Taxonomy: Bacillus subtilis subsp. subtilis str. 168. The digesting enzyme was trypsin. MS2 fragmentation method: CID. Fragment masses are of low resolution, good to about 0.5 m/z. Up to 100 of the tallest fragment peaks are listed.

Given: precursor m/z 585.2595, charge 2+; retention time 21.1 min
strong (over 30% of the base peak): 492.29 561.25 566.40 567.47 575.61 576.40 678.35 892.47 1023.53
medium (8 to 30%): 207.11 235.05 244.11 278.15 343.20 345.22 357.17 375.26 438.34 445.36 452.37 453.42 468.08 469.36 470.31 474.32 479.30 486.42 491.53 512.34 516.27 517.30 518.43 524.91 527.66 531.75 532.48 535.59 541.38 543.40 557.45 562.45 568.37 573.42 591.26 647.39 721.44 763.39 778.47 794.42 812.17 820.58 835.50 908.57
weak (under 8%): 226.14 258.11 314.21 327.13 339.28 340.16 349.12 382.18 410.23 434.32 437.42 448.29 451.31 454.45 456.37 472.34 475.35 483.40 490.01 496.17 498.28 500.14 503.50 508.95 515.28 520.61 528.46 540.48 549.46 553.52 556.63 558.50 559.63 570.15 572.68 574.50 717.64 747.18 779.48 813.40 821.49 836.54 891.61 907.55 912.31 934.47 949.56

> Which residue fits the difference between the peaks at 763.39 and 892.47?
Gap: 129.08 | Match: glutamate (E) | Residue mass: 129.04

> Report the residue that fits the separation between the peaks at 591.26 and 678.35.
The separation is 87.09, consistent with serine (S) at residue mass 87.03.

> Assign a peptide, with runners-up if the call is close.
KESFSPSEMQ (very strong)

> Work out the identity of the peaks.
278.15: y2
591.26: y5
678.35: y6
258.11: b2
345.22: b3
492.29: b4
763.39: b7
892.47: b8
1023.53: b9
327.13: b3-H2O
474.32: b4-H2O
561.25: b5-H2O
562.45: b5-H2O isotope

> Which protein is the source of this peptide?
UPF0435 protein YfkK (yfkK, O35019), residues 51 to 60.